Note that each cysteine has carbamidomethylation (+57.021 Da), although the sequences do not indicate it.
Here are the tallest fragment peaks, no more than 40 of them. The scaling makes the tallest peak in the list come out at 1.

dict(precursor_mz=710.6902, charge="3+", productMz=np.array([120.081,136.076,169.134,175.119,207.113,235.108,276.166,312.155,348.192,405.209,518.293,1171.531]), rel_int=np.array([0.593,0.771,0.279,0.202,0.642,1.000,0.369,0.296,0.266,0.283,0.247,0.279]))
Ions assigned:
y1: 175.12
y2: 276.17
y3: 405.21
y4: 518.29
y10: 1171.53
b2: 235.11
b3: 348.19
a2: 207.11
int. PVD: 312.16
imm F: 120.08
imm Y: 136.08
Match: AYLISNTPVDGGFNYIQ[+0.9840]TR - 0.90
Modifications: deamidation on Q17
Molecular formula: C96H144N24O31
Calculated mass: 2129.0429 Da
Precursor error: +2.7 ppm
Matched intensity: 95%
Taxon: Rattus norvegicus
Observed mass: 2129.049 Da
Stretches of unproven order: A1-Y2, I4-V9, D10-Y15

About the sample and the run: The sample was obtained from Rattus norvegicus. Sample details: method: nanoLC-MS/MS, data-dependent acquisition, label-free. The proteins were cleaved with trypsin.